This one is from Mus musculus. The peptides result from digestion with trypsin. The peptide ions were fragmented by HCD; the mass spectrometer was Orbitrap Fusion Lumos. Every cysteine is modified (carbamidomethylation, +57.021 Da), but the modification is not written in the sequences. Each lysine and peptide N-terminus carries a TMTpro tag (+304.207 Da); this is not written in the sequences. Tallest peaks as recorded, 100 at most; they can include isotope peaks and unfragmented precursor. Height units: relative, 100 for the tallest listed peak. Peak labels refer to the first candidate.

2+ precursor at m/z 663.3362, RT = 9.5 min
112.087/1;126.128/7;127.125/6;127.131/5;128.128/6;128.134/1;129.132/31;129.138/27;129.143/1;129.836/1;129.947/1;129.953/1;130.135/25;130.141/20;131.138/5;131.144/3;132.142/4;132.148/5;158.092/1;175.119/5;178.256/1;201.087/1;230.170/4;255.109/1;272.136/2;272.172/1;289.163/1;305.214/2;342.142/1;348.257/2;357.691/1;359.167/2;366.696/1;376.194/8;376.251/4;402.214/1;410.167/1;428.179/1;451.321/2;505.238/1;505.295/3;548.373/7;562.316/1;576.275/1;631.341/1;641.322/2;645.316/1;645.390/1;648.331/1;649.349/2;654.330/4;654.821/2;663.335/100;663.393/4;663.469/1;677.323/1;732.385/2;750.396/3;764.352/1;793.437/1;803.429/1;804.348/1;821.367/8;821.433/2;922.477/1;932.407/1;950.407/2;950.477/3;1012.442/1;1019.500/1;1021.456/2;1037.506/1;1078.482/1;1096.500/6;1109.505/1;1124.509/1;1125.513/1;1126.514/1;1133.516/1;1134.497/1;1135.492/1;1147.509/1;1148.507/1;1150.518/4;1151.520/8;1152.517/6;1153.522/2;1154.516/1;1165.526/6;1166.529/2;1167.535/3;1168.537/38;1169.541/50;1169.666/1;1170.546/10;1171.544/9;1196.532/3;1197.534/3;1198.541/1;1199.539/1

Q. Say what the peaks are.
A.
y1 +R 175.119
y2 +N 289.163
y3 +S 376.194
y4 +E 505.238
y5 +A 576.275
y6 +T 677.323
y7 +S 764.352
b1 +A 376.251
b2 +E 505.295
b3 +G 562.316
b4 +S 649.349
b5 +T 750.396
b6 +A 821.433
b7 +E 950.477
b8 +S 1037.506
y1-NH3 158.092
y2-NH3 272.136
y3-NH3 359.167
y8-NH3 804.348
y9-H2O 932.407
b4-H2O 631.341
b5-H2O 732.385
b6-H2O 803.429
b8-H2O 1019.500
a1 348.257
a6 793.437
a7 922.477
p-H2O++ 654.330
p-NH3++ 654.821
p++ 663.335
imm(R-NH3) 112.087
tag ion 305.214
tag reporter 126.128
tag reporter 127.125
tag reporter 127.131
tag reporter 128.128
tag reporter 128.134
tag reporter 129.132
tag reporter 129.138
tag reporter 129.143
tag reporter 130.135
tag reporter 130.141
tag reporter 131.138
tag reporter 131.144
tag reporter 132.142
tag reporter 132.148

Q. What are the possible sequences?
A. AEGSTAESNR
Match probability: 99%
Other possibilities: none

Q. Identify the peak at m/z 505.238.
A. The peak at m/z 505.238 is y4: the last 4 residues (ESNR), charge 1+.

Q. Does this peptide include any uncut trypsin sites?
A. Missed sites: 0.

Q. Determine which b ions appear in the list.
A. b1, b2, b3, b4, b5, b6, b7 and b8.

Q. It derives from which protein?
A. Angiotensin-converting enzyme (Ace, P09470), residues 1238 to 1247.